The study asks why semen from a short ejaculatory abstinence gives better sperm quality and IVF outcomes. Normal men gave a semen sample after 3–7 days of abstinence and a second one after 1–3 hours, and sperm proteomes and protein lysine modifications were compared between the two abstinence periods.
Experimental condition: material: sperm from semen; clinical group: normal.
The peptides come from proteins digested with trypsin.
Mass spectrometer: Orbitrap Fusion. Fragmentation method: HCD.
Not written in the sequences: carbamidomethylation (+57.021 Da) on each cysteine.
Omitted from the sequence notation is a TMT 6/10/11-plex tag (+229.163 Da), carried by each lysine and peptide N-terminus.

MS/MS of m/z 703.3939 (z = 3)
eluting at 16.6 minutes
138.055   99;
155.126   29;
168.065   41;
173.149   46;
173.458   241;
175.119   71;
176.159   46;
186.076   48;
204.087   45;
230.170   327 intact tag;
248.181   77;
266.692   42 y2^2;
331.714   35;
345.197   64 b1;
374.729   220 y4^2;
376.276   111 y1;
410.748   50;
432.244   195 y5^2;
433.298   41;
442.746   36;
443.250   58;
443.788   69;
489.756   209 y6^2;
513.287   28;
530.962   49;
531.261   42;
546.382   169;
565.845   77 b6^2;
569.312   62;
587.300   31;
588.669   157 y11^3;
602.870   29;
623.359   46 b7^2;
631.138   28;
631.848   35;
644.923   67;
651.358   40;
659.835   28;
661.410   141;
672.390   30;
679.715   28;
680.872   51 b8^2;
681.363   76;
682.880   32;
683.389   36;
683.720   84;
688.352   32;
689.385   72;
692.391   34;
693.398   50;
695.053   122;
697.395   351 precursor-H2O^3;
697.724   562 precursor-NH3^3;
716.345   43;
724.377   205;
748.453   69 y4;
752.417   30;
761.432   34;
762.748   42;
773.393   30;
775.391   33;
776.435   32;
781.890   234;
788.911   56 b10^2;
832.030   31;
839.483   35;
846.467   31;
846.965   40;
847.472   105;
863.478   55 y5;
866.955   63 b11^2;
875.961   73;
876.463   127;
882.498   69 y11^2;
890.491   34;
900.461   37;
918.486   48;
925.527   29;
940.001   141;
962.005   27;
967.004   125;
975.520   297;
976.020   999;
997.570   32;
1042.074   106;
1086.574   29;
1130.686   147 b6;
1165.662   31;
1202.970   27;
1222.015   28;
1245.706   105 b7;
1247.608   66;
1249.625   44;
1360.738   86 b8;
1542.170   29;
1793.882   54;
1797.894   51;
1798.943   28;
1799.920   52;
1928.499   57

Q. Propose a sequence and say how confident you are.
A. DSIKLDDDSERK [0.90]